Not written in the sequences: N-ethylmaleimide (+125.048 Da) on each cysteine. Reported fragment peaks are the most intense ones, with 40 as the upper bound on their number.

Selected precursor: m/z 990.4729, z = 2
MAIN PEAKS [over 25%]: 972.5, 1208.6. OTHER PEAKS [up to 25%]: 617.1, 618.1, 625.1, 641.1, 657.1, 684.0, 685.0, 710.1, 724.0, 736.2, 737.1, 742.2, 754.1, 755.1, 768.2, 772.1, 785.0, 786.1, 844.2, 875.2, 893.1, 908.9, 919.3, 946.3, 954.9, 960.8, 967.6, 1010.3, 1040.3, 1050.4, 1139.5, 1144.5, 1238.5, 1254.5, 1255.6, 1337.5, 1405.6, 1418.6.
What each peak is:
ion	m/z
y10	1040.3
y12	1208.6
y17^2+	875.2
b7	772.1
b11	1144.5
y14-NH3	1418.6
b6-H2O	641.1
b7-H2O	754.1
Assignment: ETADQNIPAGFM[Oxidation]GLDVASK [weak, 60%]; else something else [weak, 40%]
Measured neutral mass: 1978.931 Da

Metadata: Peptides were produced with trypsin as the protease. Run on Orbitrap Fusion Lumos, fragmented with CID. Fragment tolerance: 0.5 m/z.